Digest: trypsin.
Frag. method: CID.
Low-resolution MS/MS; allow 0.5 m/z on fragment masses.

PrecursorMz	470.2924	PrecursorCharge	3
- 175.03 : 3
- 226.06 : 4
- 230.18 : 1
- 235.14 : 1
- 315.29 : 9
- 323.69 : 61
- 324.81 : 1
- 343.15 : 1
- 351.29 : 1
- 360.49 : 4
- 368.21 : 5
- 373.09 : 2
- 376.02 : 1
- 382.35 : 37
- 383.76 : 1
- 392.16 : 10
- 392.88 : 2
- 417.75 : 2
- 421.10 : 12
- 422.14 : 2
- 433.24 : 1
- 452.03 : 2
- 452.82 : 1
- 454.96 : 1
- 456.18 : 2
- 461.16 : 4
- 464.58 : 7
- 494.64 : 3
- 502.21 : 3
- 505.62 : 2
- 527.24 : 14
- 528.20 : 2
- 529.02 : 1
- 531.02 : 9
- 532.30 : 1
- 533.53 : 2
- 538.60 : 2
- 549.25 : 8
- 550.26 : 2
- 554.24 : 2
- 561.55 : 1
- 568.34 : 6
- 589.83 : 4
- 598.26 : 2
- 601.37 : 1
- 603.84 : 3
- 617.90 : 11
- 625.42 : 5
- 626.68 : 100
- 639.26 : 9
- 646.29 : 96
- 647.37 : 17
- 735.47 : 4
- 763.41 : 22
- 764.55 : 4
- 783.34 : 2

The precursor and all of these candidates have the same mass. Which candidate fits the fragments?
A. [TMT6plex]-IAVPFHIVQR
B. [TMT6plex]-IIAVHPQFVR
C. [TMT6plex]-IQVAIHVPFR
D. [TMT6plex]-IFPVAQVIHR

[TMT6plex]-IIAVHPQFVR, labeled B. In terms of matched b and y ions, the counts are 5 for A, 17 for B, 4 for C and 4 for D.

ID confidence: 99%
Fragment assignments: 646.29 y5, 323.69 y5^2, 382.35 b5^2, 763.41 b5, 647.37 y5 13C, 527.24 b3, 421.10 y3, 617.90 b9^2, 392.16 y6^2, 315.29 y5-NH3^2 or a1, 549.25 y4, 568.34 b8^2, 764.55 b5 13C, 175.03 y1, 422.14 y3 13C, 528.20 b3 13C, 783.34 y6, 456.18 b2, 550.26 y4 13C